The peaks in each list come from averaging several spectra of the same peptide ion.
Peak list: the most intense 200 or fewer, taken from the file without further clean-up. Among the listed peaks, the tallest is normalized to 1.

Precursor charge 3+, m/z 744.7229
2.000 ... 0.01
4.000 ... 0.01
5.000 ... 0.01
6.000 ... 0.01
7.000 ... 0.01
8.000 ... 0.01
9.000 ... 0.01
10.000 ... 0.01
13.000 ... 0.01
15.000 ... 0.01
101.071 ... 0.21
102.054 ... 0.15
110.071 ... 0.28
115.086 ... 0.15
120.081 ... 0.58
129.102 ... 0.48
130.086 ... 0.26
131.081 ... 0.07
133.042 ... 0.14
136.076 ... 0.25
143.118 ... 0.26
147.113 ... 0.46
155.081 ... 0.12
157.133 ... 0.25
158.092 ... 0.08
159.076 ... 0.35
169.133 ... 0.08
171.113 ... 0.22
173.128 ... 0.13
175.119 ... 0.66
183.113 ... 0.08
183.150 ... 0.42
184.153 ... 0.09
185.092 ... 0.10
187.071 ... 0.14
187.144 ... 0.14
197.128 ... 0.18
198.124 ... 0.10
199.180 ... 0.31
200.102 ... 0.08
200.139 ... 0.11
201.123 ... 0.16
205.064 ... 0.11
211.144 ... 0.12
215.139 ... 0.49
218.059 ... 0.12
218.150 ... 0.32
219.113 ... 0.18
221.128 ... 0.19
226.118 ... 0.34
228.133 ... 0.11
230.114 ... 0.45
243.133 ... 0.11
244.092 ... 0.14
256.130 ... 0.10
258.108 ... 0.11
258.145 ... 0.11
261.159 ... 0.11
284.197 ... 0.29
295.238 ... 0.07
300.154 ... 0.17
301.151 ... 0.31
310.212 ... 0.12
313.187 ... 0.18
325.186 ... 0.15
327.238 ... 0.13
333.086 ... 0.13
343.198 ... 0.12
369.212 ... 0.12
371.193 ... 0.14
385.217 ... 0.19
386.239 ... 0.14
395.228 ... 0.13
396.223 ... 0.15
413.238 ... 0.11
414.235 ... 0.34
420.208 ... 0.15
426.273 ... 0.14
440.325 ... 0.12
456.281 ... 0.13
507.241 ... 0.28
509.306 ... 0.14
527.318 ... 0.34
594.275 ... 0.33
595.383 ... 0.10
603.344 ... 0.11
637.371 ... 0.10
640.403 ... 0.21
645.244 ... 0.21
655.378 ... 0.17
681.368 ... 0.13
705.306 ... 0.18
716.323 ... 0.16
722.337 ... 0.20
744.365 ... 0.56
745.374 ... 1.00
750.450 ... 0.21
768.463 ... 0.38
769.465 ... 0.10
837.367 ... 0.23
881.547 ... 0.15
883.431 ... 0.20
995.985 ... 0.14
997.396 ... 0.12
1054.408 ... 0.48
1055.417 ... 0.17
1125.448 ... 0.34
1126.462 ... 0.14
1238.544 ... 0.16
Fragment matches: 147.113 = y1 +K, 218.150 = y2 +A, 420.208 = y4 +SD, 507.241 = y5 +S, 594.275 = y6 +S, 722.337 = y7 +Q, 997.396 = y9 +C[+57.0215]D, 1054.408 = y10 +G, 1125.448 = y11 +A, 159.076 = b2 +TG, 230.114 = b3 +A, 301.151 = b4 +A, 414.235 = b5 +L, 527.318 = b6 +L, 640.403 = b7 +L, 768.463 = b9 +AG, 881.547 = b10 +I, 129.102 = y1-H2O, 130.086 = y1-NH3, 200.139 = y2-H2O, 201.123 = y2-NH3, 705.306 = y7-NH3, 396.223 = b5-H2O, 509.306 = b6-H2O, 750.450 = b9-H2O, 131.081 = a2, 386.239 = a5, 200.102 = int(GAA), 284.197 = int(GIL), 313.187 = int(GAAL), 333.086 = int(GC[+57.0215]D), 101.071 = imm(Q), 133.042 = imm(C(cam)), 769.465 = b9 iso1, 1055.417 = y10 iso1, 1126.462 = y11 iso1
Leading candidate: TGAALLLAGILLAGC[+57.0215]DQSSSDAK - secure
Modified residues: carbamidomethylation on C15; Share of listed intensity explained: 41%; Bonds covered: 17 of 22; Protein match: Lipoprotein 28 (nlpA, P04846); Taxon: Escherichia coli

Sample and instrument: Source organism: Escherichia coli. MS2 fragmentation method: HCD.